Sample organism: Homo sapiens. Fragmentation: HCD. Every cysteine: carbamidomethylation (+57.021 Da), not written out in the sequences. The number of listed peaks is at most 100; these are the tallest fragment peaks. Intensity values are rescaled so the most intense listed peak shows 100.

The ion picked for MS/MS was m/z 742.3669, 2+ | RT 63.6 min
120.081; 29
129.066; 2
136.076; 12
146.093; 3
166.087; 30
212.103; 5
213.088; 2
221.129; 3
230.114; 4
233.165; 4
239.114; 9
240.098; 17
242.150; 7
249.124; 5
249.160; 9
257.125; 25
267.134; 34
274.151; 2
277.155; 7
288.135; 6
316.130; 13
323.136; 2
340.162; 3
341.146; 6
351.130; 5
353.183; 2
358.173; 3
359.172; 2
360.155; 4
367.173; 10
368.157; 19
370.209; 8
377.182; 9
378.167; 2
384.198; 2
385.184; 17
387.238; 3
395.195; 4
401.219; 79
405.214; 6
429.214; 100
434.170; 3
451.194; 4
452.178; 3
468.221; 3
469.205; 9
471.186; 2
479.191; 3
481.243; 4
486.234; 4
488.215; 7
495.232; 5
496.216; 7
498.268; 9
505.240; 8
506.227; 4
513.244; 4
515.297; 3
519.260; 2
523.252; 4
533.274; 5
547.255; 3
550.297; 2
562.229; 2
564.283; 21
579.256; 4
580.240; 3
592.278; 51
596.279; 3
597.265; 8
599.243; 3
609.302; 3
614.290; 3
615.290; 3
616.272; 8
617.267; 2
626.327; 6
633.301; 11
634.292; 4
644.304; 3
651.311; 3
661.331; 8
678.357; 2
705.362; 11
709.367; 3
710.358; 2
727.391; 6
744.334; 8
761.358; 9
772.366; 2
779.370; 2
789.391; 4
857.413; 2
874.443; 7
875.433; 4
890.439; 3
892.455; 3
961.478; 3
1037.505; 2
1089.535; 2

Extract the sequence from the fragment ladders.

The uncharged mass of the precursor at m/z 742.3669 (2+) is 1482.719 Da.

y ions, from the C-terminus, starting at water plus a proton (19.018):
y1 166.087: +147.069 = F
y2 267.134: +101.047 = T
y3 395.195: +128.061 = Q
y4 523.252: +128.057 = Q
y5 651.311: +128.059 = Q
y6 779.370: +128.059 = Q
y7 892.455: +113.085 = L/I
Interval from the last y ion to the full peptide (MH+): 591.27 = a gap, not read here

b series, N-terminal residue first, counted from a proton (1.007):
b ion 316.130: +315.123 = maybe E + W; order not shown
b ion 429.214: +113.084 = L/I
b ion 592.278: +163.064 = Y
b ion 705.362: +113.084 = L/I
b ion 961.478: +256.116 = maybe Q + Q
b ion 1089.535: +128.057 = Q
Step from the final b ion to the whole peptide (MH+ - H2O): 376.18 = a gap, not read here

Result: [315.123]LYLQQQQTF, incomplete where a mass is shown. Any L could be I.

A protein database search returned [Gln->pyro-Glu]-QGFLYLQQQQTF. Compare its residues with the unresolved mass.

315.123 Da is [Gln->pyro-Glu]-QGF, whose residues add up to 315.122.
Total: 1482.714 Da calculated, 1482.719 Da from the precursor.

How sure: 99%
Interpreted peaks: b4 (429.214), a4 (401.219), b5 (592.278), y2 (267.134), y1 (166.087), imm(F) (120.081), internal QQ (257.125), a5 (564.283), internal QQQ (385.184), b3 (316.130), imm(Y) (136.076), b6 (705.362), y5-H2O (633.301), internal LQQQ (498.268), y3-H2O (377.182), internal LY-CO (249.160), y6-H2O (761.358), y4-H2O (505.240), internal LQQ (370.209), internal LQ (242.150), internal LY (277.155), y7-H2O (874.443), internal YLQ (405.214), a3 (288.135), internal YLQQ (533.274), y2-H2O (249.124), internal QT-H2O (212.103), y3 (395.195), internal QQQQ (513.244), internal GFLY (481.243), internal QT (230.114), y4-NH3 (506.227), y7-NH3 (875.433), y4 (523.252), internal QQQT (486.234), internal QQT-H2O (340.162), internal QQT (358.173), b8 (961.478), y5 (651.311), y7 (892.455), y6 (779.370), y3-NH3 (378.167), y8-H2O (1037.505), b9 (1089.535)